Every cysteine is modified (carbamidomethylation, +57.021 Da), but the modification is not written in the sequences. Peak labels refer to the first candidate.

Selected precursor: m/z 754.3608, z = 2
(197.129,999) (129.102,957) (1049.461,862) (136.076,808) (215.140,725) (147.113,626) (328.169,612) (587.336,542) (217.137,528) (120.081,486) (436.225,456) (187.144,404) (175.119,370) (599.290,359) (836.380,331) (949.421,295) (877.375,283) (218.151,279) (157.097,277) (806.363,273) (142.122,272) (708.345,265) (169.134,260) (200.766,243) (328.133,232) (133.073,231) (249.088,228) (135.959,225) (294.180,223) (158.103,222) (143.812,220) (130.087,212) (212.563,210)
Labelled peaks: 129.10 [y1-H2O], 130.09 [y1-NH3], 136.08 [immonium Y], 147.11 [y1], 187.14 [a2], 197.13 [b2-H2O], 215.14 [b2], 218.15 [y2], 328.17 [b3-H2O], 436.23 [y4], 599.29 [y5], 877.38 [y7], 1049.46 [y9]
Ranked matches:
1. ITMLTAYDYSMAK [0.99]
PTMs: none
Theoretical neutral mass: 1506.7098 Da
Precursor mass error: -1.9 ppm
Bond coverage: 7 of 12
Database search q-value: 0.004
Order not shown by the fragments: I1-T2, M3-L4, T5-A6, Y7-D8, S10-M11

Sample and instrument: The digest was prepared with trypsin. Which instrument and fragmentation? Q Exactive and HCD.